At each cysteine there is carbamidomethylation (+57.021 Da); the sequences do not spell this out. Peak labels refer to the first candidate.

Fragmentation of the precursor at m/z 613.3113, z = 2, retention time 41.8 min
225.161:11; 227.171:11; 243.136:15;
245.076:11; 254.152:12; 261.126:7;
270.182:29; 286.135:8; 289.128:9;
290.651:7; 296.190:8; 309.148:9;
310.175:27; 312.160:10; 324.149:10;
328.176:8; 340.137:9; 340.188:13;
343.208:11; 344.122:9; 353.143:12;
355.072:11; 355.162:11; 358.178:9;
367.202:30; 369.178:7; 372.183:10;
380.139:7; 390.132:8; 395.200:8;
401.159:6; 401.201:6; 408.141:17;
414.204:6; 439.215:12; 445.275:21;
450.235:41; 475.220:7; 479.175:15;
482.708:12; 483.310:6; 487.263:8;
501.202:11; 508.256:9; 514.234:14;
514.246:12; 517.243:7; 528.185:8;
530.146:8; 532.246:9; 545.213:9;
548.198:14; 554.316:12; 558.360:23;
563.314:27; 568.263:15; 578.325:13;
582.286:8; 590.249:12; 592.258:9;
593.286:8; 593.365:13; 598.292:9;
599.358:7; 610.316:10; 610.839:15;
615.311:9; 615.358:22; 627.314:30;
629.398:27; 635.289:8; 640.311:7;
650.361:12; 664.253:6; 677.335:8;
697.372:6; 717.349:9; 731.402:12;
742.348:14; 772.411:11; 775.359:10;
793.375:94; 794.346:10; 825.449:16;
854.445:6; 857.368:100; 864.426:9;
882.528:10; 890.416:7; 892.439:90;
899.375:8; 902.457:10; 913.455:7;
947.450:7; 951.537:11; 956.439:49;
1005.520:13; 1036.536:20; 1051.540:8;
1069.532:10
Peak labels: 310.175 [y2], 367.202 [y3], 514.234 [y4], 627.314 [y5], 742.348 [y6], 857.368 [y7], 956.439 [y8], 1069.532 [y9], 270.182 [b3], 450.235 [y4-CH4SO], 793.375 [y7-CH4SO], 892.439 [y8-CH4SO]
Candidates, best first:
- GVLVDDIM[Oxidation]GYK - high
Calculated mass: 1224.6060 Da
Error: +1.6 ppm
Intensity explained: 36%
Bond coverage: 8 of 10
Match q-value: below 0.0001
Neutral mass: 1224.608 Da

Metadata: This one is from Arabidopsis thaliana. The sample: extract: IgG bead affinity purification, in-gel tryptic digest. The proteins had been digested by trypsin. Mass spectrometer: maXis.